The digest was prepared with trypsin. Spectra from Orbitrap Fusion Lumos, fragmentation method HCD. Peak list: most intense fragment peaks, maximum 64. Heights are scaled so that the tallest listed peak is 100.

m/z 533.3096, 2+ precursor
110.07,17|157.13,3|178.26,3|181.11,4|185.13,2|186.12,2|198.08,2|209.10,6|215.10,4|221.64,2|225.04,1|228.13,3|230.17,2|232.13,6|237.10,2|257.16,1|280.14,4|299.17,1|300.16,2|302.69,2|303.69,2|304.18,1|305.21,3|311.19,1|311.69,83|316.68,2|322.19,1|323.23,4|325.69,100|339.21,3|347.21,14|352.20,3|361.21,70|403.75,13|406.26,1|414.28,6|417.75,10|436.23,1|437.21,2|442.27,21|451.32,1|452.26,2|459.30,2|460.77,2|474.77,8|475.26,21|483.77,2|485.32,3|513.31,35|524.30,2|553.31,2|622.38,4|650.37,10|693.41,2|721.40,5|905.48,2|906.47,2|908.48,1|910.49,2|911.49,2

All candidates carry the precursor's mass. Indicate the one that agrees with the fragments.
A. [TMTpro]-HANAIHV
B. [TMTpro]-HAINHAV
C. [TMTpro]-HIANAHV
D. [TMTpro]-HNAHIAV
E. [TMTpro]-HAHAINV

E. Counting the matched b and y ions gives 4 for A, 4 for B, 2 for C, 2 for D and 9 for E.

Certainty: firm
What each peak is: {"b4++": 361.21, "b2": 513.31, "b1": 442.27, "immonium H": 110.07, "b5++": 417.75, "b3": 650.37, "b6++": 474.77, "y2": 232.13, "a1": 414.28, "b4": 721.40, "a3": 622.38, "y2-NH3": 215.10, "AHA internal": 280.14, "whole tag": 305.21, "a2": 485.32, "b4-H2O++": 352.20, "y5": 553.31, "a4": 693.41, "precursor-H2O++": 524.30, "HAI internal": 322.19, "HAIN internal": 436.23, "AIN internal": 299.17}